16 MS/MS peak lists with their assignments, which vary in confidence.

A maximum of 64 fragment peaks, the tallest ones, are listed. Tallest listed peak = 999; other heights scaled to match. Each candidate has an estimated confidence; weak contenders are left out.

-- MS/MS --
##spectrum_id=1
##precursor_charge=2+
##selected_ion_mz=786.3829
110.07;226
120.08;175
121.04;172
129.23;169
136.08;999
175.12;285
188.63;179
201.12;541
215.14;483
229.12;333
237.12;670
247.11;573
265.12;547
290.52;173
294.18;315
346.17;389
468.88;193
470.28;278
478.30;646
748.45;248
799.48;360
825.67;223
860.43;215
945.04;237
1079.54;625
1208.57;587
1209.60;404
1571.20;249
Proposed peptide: YTVESDENGVALFK [0.90]
Calculated mass: 1570.7515 Da
Taxon: Flavobacterium johnsoniae
Annotated peaks: 120.08 = immonium F | 136.08 = immonium Y | 201.12 = TV internal | 229.12 = VE internal | 237.12 = a2 | 247.11 = b2-18 | 265.12 = b2 | 294.18 = y2 | 346.17 = b3-18 | 478.30 = y4 | 1079.54 = y10 | 1208.57 = y11

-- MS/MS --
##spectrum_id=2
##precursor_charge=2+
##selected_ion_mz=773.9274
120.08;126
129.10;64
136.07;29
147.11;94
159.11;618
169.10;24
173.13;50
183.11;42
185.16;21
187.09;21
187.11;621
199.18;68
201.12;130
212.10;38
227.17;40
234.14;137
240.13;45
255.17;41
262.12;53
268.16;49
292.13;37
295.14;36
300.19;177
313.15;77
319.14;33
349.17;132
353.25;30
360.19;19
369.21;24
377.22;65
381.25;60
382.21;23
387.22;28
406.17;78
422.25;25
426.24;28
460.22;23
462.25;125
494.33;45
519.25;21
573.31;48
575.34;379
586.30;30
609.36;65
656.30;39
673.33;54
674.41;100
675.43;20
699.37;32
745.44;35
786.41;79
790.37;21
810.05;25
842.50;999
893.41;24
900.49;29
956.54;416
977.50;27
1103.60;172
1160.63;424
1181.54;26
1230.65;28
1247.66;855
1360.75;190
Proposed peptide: SVISGFNPAVLLDSK [0.99]
Calculated mass: 1545.8403 Da
Annotated peaks: 120.08 = immonium F | 129.10 = y1-18 | 147.11 = y1 | 159.11 = a2 | 169.10 = b2-18 | 173.13 = IS-28 internal | 183.11 = IS-18 internal | 187.11 = b2 | 199.18 = LL-28 internal | 201.12 = IS internal | 212.10 = NP internal | 227.17 = LL internal | 234.14 = y2 | 262.12 = FN internal | 268.16 = PAV internal | 292.13 = SGF internal | 300.19 = b3 | 319.14 = GFN internal | 349.17 = y3 | 369.21 = b4-18 | 381.25 = PAVL internal | 382.21 = NPAV internal | 387.22 = b4 | 406.17 = SGFN internal | 426.24 = b5-18 | 462.25 = y4 | 494.33 = PAVLL internal | 575.34 = y5 | 609.36 = PAVLLD internal | 674.41 = y6 | 745.44 = y7 | 842.50 = y8 | 956.54 = y9 | 1103.60 = y10 | 1160.63 = y11 | 1230.65 = y12-17 | 1247.66 = y12 | 1360.75 = y13

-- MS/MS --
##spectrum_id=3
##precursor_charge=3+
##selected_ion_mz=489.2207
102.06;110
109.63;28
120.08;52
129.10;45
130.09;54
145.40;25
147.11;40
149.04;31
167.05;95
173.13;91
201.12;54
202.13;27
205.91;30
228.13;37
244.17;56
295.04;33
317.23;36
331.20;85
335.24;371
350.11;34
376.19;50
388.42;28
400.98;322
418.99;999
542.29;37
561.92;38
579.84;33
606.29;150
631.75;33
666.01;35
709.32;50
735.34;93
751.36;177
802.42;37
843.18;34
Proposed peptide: TVGDGTAEEGAM(+15.99)SPK [0.90]
Calculated mass: 1464.6402 Da
Annotated peaks: 102.06 = immonium E | 129.10 = y1-18 | 130.09 = y1-17 | 147.11 = y1 | 173.13 = a2 | 201.12 = b2 | 244.17 = y2 | 331.20 = y3 | 542.29 = y6-64 | 606.29 = y6 | 735.34 = y7

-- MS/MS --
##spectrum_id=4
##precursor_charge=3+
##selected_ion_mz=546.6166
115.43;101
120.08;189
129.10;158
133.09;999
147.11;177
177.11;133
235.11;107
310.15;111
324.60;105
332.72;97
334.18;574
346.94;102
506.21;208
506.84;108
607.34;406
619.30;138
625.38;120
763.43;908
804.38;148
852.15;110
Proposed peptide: NPM(+15.99)FLNAAGVFDVVK [0.90]
Calculated mass: 1636.8283 Da
Taxon: Flavobacterium johnsoniae
Annotated peaks: 120.08 = immonium F | 129.10 = y1-18 | 147.11 = y1 | 506.21 = b4 | 607.34 = y5 | 619.30 = b5 | 763.43 = y7 | 804.38 = b7

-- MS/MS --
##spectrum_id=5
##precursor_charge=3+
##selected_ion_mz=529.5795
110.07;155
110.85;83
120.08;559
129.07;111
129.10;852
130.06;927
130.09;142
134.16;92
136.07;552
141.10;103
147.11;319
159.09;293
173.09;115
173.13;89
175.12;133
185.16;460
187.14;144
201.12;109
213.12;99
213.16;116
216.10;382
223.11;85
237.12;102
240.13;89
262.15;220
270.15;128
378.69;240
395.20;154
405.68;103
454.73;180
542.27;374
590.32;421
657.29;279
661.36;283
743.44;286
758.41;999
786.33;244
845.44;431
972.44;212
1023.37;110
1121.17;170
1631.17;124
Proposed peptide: KEDKNWEDFYGR [0.99]
Calculated mass: 1585.7161 Da
Taxon: Flavobacterium johnsoniae
Annotated peaks: 120.08 = immonium F | 136.07 = immonium Y | 159.09 = immonium W | 175.12 = y1 | 240.13 = b2-18 | 395.20 = y3 | 542.27 = y4 | 657.29 = y5 | 786.33 = y6 | 972.44 = y7

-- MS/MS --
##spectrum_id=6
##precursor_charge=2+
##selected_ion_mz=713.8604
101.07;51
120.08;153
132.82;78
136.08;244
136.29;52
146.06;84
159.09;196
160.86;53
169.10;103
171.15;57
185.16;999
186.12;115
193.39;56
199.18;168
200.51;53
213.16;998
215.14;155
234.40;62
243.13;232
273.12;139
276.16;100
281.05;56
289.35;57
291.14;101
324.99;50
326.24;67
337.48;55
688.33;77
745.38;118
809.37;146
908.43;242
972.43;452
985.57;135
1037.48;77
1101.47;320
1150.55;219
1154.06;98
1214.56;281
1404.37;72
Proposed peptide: IVLEYGM(+15.99)LSEEK [0.90]
Calculated mass: 1425.7061 Da
Taxon: Flavobacterium johnsoniae
Annotated peaks: 136.08 = immonium Y | 185.16 = a2 | 213.16 = b2 | 215.14 = LE-28 internal | 243.13 = LE internal | 276.16 = y2 | 326.24 = b3 | 745.38 = y7-64 | 809.37 = y7 | 908.43 = y8-64 | 972.43 = y8 | 1037.48 = y9-64 | 1101.47 = y9 | 1214.56 = y10

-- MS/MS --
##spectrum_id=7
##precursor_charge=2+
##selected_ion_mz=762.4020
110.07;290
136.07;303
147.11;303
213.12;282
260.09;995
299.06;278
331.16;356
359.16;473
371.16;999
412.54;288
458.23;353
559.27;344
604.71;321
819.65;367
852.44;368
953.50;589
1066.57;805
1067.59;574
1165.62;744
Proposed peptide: SGDVVITGPYTTVSK [0.90]
Calculated mass: 1522.7879 Da
Taxon: Flavobacterium johnsoniae
Annotated peaks: 136.07 = immonium Y | 147.11 = y1 | 260.09 = b3 | 331.16 = a4 | 359.16 = b4 | 458.23 = b5 | 852.44 = y8 | 953.50 = y9 | 1066.57 = y10

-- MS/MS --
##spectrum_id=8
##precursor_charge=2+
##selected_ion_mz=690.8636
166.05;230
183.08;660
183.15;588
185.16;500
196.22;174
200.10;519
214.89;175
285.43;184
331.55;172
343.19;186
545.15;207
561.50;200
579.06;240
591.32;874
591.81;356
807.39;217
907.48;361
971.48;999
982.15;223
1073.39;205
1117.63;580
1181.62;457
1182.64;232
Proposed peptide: AQPLSGM(+15.99)TFTIAK [0.60] / anything else [0.40]
Annotated peaks: 183.08 = b2-17 | 200.10 = b2 | 591.32 = y11^2 | 907.48 = y9-64 | 971.48 = y9 | 1117.63 = y11-64 | 1181.62 = y11

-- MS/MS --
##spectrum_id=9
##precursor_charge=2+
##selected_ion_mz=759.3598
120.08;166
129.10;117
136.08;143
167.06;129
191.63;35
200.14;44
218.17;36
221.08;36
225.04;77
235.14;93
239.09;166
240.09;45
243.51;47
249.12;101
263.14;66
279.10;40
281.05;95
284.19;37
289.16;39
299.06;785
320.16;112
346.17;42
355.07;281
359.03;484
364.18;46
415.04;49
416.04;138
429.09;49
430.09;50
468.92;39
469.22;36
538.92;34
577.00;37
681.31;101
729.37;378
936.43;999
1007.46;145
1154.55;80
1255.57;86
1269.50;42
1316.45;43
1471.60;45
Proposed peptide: YVTFNPSAPGHDGR [0.60] / anything else [0.40]
Annotated peaks: 120.08 = immonium F | 136.08 = immonium Y | 235.14 = a2 | 263.14 = b2 | 346.17 = b3-18 | 364.18 = b3 | 1007.46 = y10 | 1154.55 = y11 | 1255.57 = y12

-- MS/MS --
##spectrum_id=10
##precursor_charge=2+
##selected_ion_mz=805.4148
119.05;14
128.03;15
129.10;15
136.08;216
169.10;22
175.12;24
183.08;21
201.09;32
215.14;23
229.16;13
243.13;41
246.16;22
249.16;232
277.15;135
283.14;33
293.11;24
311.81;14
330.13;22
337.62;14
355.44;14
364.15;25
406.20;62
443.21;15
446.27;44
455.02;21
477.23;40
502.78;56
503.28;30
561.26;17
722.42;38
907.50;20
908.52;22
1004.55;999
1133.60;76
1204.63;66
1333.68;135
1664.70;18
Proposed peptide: YLEAEPGQYITVAR [0.99]
Calculated mass: 1608.8148 Da
Taxon: Flavobacterium johnsoniae
Annotated peaks: 136.08 = immonium Y | 175.12 = y1 | 183.08 = EA-18 internal | 201.09 = EA internal | 215.14 = IT internal | 243.13 = LE internal | 246.16 = y2 | 249.16 = a2 | 277.15 = b2 | 283.14 = PGQ internal | 406.20 = b3 | 443.21 = LEAE internal | 446.27 = y4 | 477.23 = b4 | 502.78 = y9^2 | 722.42 = y6 | 907.50 = y8 | 1004.55 = y9 | 1133.60 = y10 | 1204.63 = y11 | 1333.68 = y12

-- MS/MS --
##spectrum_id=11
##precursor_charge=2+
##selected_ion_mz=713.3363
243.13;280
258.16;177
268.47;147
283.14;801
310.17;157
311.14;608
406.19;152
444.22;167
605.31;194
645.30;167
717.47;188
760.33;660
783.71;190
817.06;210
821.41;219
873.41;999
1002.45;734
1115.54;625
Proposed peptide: FYLEIDNDSPGR [0.90]
Calculated mass: 1424.6572 Da
Annotated peaks: 243.13 = LE internal | 283.14 = a2 | 311.14 = b2 | 645.30 = y6 | 760.33 = y7 | 873.41 = y8 | 1002.45 = y9 | 1115.54 = y10

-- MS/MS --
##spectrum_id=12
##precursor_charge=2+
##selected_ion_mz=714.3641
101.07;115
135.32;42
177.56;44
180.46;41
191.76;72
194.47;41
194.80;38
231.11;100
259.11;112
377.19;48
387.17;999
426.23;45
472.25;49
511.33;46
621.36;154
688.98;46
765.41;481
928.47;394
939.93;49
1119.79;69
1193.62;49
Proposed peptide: (-17.03)-QFQIYGSPYLTK [0.90]
Calculated mass: 1426.7133 Da
Annotated peaks: 101.07 = immonium Q | 231.11 = a2 | 259.11 = b2 | 387.17 = b3 | 621.36 = y5 | 765.41 = y7 | 928.47 = y8

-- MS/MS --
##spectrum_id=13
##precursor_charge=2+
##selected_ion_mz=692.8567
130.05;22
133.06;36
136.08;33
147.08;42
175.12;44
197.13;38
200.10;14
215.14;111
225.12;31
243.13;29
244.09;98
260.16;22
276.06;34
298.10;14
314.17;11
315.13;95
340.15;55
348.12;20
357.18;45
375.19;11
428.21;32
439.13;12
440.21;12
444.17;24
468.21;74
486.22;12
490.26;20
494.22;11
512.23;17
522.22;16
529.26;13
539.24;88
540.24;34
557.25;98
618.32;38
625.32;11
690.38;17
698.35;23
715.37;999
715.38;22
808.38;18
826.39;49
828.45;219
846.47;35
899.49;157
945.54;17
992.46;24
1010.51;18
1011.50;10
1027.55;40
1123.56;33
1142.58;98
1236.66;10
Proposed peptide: EIDQALPGASVER [0.99]
Calculated mass: 1383.6994 Da
Annotated peaks: 175.12 = y1 | 200.10 = QA internal | 215.14 = a2 | 225.12 = b2-18 | 243.13 = b2 | 244.09 = DQ internal | 315.13 = DQA internal | 340.15 = b3-18 | 357.18 = IDQ internal | 428.21 = IDQA internal | 468.21 = b4-18 | 486.22 = b4 | 490.26 = y4 | 529.26 = a5 | 539.24 = b5-18 | 557.25 = b5 | 618.32 = y6 | 698.35 = y7-17 | 715.37 = y7 | 828.45 = y8 | 899.49 = y9 | 1027.55 = y10 | 1142.58 = y11

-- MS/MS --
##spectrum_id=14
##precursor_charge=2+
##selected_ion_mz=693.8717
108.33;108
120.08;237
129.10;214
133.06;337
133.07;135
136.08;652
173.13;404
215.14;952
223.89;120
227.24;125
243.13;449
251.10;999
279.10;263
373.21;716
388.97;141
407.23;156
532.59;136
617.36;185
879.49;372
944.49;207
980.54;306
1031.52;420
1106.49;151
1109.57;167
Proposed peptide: EILSIETLDPEK [0.90]
Calculated mass: 1385.7290 Da
Taxon: Flavobacterium johnsoniae
Annotated peaks: 129.10 = y1-18 | 215.14 = a2 | 243.13 = b2 | 373.21 = y3 | 944.49 = y8 | 1031.52 = y9

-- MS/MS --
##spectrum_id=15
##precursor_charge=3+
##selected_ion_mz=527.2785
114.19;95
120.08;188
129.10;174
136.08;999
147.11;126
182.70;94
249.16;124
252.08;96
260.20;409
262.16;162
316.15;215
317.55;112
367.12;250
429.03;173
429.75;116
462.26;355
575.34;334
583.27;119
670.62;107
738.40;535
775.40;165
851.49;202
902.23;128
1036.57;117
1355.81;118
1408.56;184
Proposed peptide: EGSEVVQLYISDLK [0.90]
Calculated mass: 1578.8141 Da
Taxon: Flavobacterium johnsoniae
Annotated peaks: 129.10 = y1-18 | 136.08 = immonium Y | 147.11 = y1 | 260.20 = y2 | 316.15 = SEV internal | 462.26 = y4 | 575.34 = y5 | 583.27 = b6-18 | 738.40 = y6 | 851.49 = y7

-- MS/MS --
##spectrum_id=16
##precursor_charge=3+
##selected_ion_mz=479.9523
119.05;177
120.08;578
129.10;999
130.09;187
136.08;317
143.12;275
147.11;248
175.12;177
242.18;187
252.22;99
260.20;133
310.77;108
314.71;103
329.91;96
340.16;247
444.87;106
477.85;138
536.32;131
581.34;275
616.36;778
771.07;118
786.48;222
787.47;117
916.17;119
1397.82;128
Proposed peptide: KIPGANAGIENILK [0.90]
Calculated mass: 1436.8351 Da
Annotated peaks: 129.10 = y1-18 | 130.09 = y1-17 | 147.11 = y1 | 242.18 = b2 | 260.20 = y2 | 340.16 = PGAN internal | 581.34 = b6 | 616.36 = y5 | 786.48 = y7

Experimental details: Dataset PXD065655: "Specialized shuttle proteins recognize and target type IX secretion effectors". Biological source: Flavobacterium johnsoniae. Enzyme: trypsin. Instrument | Q Exactive Plus. The software merged each recognised isotope cluster into one peak at charge 1.